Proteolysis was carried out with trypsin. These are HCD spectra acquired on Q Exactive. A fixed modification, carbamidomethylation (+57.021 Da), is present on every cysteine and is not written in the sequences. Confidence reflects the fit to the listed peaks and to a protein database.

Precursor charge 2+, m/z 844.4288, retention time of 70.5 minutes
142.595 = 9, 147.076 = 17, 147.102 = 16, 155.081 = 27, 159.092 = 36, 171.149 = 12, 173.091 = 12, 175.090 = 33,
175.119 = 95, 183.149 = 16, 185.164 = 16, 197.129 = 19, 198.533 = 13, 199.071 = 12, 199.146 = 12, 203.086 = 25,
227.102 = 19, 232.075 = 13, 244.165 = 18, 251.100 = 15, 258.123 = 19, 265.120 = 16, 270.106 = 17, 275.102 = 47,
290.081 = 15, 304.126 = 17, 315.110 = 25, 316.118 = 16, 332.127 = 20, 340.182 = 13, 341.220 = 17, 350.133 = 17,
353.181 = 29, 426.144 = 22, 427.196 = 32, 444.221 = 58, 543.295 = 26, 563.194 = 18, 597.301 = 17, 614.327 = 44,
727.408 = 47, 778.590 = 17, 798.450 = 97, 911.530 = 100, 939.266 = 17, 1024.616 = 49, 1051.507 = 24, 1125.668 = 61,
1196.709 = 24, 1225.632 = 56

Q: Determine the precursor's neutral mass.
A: In daltons, 1686.843, from (m/z − 1.00728) × 2.

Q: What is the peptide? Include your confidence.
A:
1) AMECATLIALAVGPDR, near certain

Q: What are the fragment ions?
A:
m/z 175.119: y1+
m/z 444.221: y4+
m/z 543.295: y5+
m/z 614.327: y6+
m/z 727.408: y7+
m/z 798.450: y8+
m/z 911.530: y9+
m/z 1024.616: y10+
m/z 1125.668: y11+
m/z 1196.709: y12+
m/z 203.086: b2+
m/z 332.127: b3+
m/z 563.194: b5+
m/z 427.196: y4-NH3+
m/z 597.301: y6-NH3+
m/z 175.090: a2+
m/z 155.081: int(GP)
m/z 173.091: int(AT)
m/z 232.075: int(CA)
m/z 290.081: int(EC)
m/z 341.220: int(LAVG)

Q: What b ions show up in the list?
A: b2, b3 and b5.